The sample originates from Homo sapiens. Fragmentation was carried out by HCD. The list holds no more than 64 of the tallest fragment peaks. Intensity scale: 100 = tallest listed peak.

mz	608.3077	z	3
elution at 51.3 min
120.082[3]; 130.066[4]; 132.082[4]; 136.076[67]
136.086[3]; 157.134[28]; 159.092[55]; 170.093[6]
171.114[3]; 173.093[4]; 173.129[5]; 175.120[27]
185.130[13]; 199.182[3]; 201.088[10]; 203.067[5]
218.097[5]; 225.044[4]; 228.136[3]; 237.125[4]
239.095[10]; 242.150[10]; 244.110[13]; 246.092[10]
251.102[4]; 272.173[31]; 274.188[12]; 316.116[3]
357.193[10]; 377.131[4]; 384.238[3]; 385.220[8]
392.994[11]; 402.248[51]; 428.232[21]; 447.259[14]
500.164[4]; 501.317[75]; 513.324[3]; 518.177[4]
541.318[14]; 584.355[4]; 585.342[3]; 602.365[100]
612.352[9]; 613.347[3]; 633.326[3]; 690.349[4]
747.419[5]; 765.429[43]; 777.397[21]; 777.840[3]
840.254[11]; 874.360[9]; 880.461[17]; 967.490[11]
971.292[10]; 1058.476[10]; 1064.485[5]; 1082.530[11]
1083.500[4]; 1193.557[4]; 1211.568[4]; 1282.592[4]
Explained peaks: 175.120: y1 +R, 274.188: y2 +V, 402.248: y3 +Q, 501.317: y4 +V, 602.365: y5 +T, 765.429: y6 +Y, 880.461: y7 +D, 967.490: y8 +S, 1211.568: y10 +ED, 1282.592: y11 +A, 185.130: b2 +AL, 428.232: b4 +WG, 541.318: b5 +L, 612.352: b6 +A, 1058.476: b10, 384.238: y3-H2O, 385.220: y3-NH3, 584.355: y5-H2O, 585.342: y5-NH3, 747.419: y6-H2O, 1193.557: y10-H2O, 157.134: a2, 513.324: a5, 171.114: GL internal, 173.093: AE-CO internal, 201.088: AE internal, 203.067: DS internal, 228.136: VQ internal, 242.150: GLA internal, 244.110: WG internal, 316.116: AED internal, 357.193: LWG internal, 136.076: immonium Y, 159.092: immonium W
Rank 1: ALWGLAEDSDYTVQVR
Certainty: 99%
Alternative assignments: none found
Molecular formula: C81H123N21O27
Cleavages seen: 12 of 15